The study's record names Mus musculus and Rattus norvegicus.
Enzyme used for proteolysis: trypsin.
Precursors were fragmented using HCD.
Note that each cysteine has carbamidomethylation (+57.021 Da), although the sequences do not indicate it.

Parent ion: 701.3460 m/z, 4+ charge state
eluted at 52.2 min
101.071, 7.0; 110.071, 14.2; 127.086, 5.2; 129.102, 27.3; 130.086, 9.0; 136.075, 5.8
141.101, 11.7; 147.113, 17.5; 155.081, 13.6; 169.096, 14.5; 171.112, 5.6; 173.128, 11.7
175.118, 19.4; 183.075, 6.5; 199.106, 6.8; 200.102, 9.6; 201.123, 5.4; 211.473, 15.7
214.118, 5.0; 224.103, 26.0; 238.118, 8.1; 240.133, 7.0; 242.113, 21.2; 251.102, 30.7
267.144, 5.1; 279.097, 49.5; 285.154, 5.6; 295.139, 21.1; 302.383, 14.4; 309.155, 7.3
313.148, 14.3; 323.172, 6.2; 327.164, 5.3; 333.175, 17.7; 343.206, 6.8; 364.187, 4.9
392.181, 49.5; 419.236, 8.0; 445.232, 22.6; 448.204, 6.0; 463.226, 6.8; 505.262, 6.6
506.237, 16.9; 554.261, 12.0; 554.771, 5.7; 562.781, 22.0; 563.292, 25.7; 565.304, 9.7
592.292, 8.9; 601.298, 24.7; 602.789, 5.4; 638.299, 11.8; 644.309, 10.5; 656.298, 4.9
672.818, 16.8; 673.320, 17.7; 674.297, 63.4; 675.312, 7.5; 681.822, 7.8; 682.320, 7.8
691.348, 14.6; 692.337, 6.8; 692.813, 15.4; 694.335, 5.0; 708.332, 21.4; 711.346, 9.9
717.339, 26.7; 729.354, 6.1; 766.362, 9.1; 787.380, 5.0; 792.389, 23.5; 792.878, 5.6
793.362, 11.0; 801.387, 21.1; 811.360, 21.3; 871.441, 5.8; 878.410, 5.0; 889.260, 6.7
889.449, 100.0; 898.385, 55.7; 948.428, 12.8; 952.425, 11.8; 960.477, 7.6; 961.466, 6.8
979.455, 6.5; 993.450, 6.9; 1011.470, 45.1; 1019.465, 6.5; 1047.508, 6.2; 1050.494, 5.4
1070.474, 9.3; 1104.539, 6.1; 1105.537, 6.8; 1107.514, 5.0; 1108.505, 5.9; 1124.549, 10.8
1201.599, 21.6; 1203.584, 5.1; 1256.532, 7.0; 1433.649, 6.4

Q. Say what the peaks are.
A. 101.071 [imm(Q)] | 110.071 [imm(H)] | 175.118 [y1] | 183.075 [b2-NH3] | 200.102 [b2] | 224.103 [internal PGS-H2O] | 240.133 [internal APA] | 242.113 [internal PGS] | 313.148 [internal GPAS] | 323.172 [internal PAPG] | 327.164 [b9 3+] | 419.236 [y3] | 445.232 [y8 2+] | 554.261 [b11 2+] | 554.771 [b11 2+ isotope] | 563.292 [y5] | 592.292 [y12-H2O 2+] | 601.298 [y12 2+] | 602.789 [b12 2+] | 638.299 [b13 2+] | 672.818 [b14-H2O 2+] | 673.320 [b14-H2O 2+ isotope] | 681.822 [b14 2+] | 682.320 [b14 2+ isotope] | 691.348 [y6] | 708.332 [b15-H2O 2+] | 717.339 [b15 2+] | 766.362 [b25 3+] | 792.389 [y7] | 792.878 [b17-NH3 2+] | 801.387 [b17 2+] | 871.441 [y8-H2O] | 878.410 [b19 2+] | 889.449 [y8] | 960.477 [y9] | 961.466 [y9 isotope] | 979.455 [b9] | 1047.508 [y10] | 1050.494 [b10] | 1104.539 [y11] | 1105.537 [y11 isotope] | 1107.514 [b11] | 1108.505 [b11 isotope] | 1201.599 [y12] | 1433.649 [b15]

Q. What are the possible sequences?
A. AQKEEHGAQAGPASAPAPGSAPTQGSPFR [secure, 99%]
Looks chimeric with: DYILSHPEDGEK [z=2] - 147.113 [y1] | 279.097 [b2] | 333.175 [y3] | 392.181 [b3] | 448.204 [y4] | 505.262 [b4] | 674.297 [y6] | 729.354 [b6] | 811.360 [y7] | 898.385 [y8] | 1011.470 [y9] | 1070.474 [b9] | 1124.549 [y10] | 1256.532 [b11]